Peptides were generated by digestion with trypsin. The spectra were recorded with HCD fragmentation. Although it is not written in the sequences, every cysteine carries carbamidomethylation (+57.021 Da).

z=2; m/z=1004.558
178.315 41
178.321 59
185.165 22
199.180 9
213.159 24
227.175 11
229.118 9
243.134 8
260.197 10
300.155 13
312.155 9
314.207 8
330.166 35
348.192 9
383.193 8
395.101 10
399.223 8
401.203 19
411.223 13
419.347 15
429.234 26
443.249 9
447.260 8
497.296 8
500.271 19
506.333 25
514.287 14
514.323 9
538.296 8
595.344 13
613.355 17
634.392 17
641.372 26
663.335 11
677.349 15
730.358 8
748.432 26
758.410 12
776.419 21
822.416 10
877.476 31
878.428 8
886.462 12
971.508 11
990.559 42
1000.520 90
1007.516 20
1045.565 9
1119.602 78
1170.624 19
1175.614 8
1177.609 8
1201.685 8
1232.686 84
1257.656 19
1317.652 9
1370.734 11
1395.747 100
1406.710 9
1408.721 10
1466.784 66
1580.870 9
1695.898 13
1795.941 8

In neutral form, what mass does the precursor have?
It comes to 2007.101 Da, via (m/z − 1.00728) × 2.

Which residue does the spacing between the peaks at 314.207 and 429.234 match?
It works out to 115.027, which fits aspartate (D) (residue mass 115.027).

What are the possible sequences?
{"VLTDLAYLEIENGAFVLK": "very strong, 99%"}

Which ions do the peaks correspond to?
260.197 [y2], 506.333 [y4], 634.392 [y6], 748.432 [y7], 877.476 [y8], 990.559 [y9], 1119.602 [y10], 1232.686 [y11], 1395.747 [y12], 1466.784 [y13], 1795.941 [y16], 213.159 [b2], 314.207 [b3], 429.234 [b4], 613.355 [b6], 776.419 [b7], 411.223 [b4-H2O], 595.344 [b6-H2O], 758.410 [b7-H2O], 185.165 [a2], 229.118 [internal DL], 243.134 [internal LE], 300.155 [internal DLA], 312.155 [internal LTD-H2O], 330.166 [internal LTD], 348.192 [internal LAY], 401.203 [internal TDLA], 443.249 [internal LTDL]
Further peaks fit a co-eluting peptide: KTDPDIAAM(ox)IGTSAALAISGIPFDGPIGAAR, charge 3, m/z 1005.20; its peaks: 641.372 [y7], 1000.520 [y10], 1170.624 [y12], 1257.656 [y13], 1370.734 [y14]